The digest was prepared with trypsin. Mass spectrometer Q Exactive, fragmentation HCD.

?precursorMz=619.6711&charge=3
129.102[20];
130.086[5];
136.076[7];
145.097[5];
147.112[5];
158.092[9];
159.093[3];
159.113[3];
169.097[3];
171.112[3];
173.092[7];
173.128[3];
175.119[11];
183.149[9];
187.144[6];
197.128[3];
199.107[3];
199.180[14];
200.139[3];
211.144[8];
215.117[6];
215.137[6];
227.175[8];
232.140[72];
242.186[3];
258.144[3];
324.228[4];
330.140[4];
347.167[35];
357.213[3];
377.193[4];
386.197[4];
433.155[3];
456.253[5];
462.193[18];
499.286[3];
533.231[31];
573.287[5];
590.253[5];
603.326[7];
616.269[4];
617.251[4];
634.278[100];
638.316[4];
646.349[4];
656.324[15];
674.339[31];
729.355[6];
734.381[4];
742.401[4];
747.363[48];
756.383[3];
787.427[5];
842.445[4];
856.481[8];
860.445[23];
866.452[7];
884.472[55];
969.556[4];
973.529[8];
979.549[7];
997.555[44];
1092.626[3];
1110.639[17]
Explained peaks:
145.097	internal TA-CO
158.092	y1-NH3
171.112	internal TP-CO
173.092	internal TA
175.119	y1
183.149	internal PL-CO
187.144	internal IT-CO
197.128	internal IT-H2O
199.107	internal TP
199.180	internal LL-CO
211.144	internal PL
215.137	internal IT
227.175	internal LL
232.140	y2
242.186	b2
324.228	internal PLL
330.140	y3-NH3
347.167	y3
357.213	b3
377.193	b7-H2O 2+
386.197	b7 2+
433.155	internal DSET
462.193	y4
499.286	b9 2+
533.231	y5
573.287	b5
616.269	y6-H2O
617.251	y6-NH3
634.278	y6
656.324	b6-H2O
674.339	b6
729.355	y7-H2O
747.363	y7
856.481	a8
860.445	y8
884.472	b8
969.556	a9
973.529	y9
979.549	b9-H2O
997.555	b9
1092.626	b10-H2O
1110.639	b10
Ranking:
#1 KLDSETPLLLITADDGR	0.99
Formula: C80H137N21O29 | Theoretical neutral mass: 1855.9891 Da | Neutral mass: 1855.991 Da